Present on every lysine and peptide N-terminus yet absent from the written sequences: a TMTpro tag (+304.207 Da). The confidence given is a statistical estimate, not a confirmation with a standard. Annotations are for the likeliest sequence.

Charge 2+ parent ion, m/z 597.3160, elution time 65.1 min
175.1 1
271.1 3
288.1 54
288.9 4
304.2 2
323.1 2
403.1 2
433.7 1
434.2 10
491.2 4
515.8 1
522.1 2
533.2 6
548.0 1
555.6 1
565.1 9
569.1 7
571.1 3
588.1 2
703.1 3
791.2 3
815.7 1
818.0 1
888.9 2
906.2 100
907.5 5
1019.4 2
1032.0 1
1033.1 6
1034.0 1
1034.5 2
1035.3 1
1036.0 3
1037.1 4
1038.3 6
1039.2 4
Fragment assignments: 288.1 (y2); 403.1 (y3); 491.2 (b1); 791.2 (b4); 906.2 (b5); 1019.4 (b6); 271.1 (y2-NH3)
Call: WGNEDLR (prob. 0.95)
Molecular formula: C46[13C]7H81N13[15N]2O16 | Error: +1.1 ppm | Bonds covered: 4 of 6 | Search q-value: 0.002

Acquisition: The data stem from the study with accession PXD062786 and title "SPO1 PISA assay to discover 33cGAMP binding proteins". Sample origin: Bacillus phage SPO1. Sample details: material: phage-infected cell lysate; extract: soluble protein after heat treatment (PISA); multiplexed conditions: buffer control, 3′3′-cGAMP 200 µM, 3′3′-cGG 200 µM; heat gradient 48–58 °C. Cleaved with trypsin. The instrument in this experiment was Orbitrap Eclipse; ions were fragmented by CID. Low-resolution MS/MS; allow 0.5 m/z on fragment masses.